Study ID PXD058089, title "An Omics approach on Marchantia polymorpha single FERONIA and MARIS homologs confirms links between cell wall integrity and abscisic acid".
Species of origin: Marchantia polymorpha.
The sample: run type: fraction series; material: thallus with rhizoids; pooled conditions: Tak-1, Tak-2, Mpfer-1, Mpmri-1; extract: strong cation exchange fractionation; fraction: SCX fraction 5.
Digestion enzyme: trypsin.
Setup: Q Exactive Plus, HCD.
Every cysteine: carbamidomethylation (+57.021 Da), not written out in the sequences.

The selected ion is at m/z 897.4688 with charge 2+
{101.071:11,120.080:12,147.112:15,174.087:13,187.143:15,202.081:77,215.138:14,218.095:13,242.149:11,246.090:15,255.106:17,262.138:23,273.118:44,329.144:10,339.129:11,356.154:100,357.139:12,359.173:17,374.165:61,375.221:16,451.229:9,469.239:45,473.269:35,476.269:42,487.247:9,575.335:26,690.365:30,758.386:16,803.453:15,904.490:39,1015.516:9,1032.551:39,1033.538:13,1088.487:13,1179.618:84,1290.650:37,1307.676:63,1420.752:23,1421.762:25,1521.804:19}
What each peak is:
ion	m/z
immonium Q	101.071
immonium F	120.080
y1	147.112
a2	174.087
TI-CO internal	187.143
b2	202.081
TI internal	215.138
IQ internal	242.149
b3-H2O	255.106
y2	262.138
b3	273.118
b4-H2O	356.154
b4-NH3	357.139
b4	374.165
y3	375.221
b5-H2O	469.239
y4	476.269
b5	487.247
y5	575.335
y6	690.365
y7	803.453
y8	904.490
y9-NH3	1015.516
y9	1032.551
y10	1179.618
y11-NH3	1290.650
y11	1307.676
y12	1420.752
y12 M+1	1421.762
y13	1521.804
Peptide matches:
1) NSATIQFQTLDVTLDK 0.99
PTMs: none; Calculated monoisotopic mass: 1792.9207 Da; Bond coverage: 14 of 15; From protein: Uncharacterized protein (MARPO_0112s0050, A0A2R6WC40); Measured neutral mass: 1792.923 Da; Residues whose order the peaks leave open: N1-S2